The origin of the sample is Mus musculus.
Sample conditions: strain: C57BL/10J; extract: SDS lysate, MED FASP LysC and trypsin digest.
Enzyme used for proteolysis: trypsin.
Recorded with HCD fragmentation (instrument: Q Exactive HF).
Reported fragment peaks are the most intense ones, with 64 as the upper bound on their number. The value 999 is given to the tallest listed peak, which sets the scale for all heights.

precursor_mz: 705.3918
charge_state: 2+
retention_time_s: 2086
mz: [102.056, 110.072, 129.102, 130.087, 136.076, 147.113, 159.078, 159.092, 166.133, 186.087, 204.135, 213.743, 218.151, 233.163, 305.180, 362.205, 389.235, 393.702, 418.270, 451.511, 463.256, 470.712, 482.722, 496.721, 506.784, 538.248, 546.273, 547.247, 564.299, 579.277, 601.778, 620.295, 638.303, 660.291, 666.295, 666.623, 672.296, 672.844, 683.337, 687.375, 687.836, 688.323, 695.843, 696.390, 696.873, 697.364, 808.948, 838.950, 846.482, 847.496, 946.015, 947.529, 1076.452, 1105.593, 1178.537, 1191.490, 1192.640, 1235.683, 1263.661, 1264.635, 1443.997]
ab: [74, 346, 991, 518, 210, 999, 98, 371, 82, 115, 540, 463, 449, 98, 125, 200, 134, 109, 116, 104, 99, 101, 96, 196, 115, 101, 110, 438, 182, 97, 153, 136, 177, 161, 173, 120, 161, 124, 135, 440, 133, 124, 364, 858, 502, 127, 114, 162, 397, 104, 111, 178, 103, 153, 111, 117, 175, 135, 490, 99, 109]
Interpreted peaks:
y1 +K: 147.113
y2 +A: 218.151
y3 +S: 305.180
y4 +G: 362.205
y5 +T: 463.256
y6 +T: 564.299
b8: 846.482
b9 +T: 947.529
b11 +TG: 1105.593
b12 +S: 1192.640
b13 +A: 1263.661
y1-H2O: 129.102
y1-NH3: 130.087
a2: 233.163
precursor-H2O(2+): 696.390
precursor-NH3(2+): 696.873
Peptide candidates:
1) LFARSTAVTTGSAK: probable, 90%
Monoisotopic mass: 1408.7674 Da; Precursor mass error: +1.1 ppm; Bond coverage: 6 of 13; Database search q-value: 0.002; Organism: Mus musculus; Precursor neutral mass: 1408.769 Da; Residues whose order the peaks leave open: L1-V8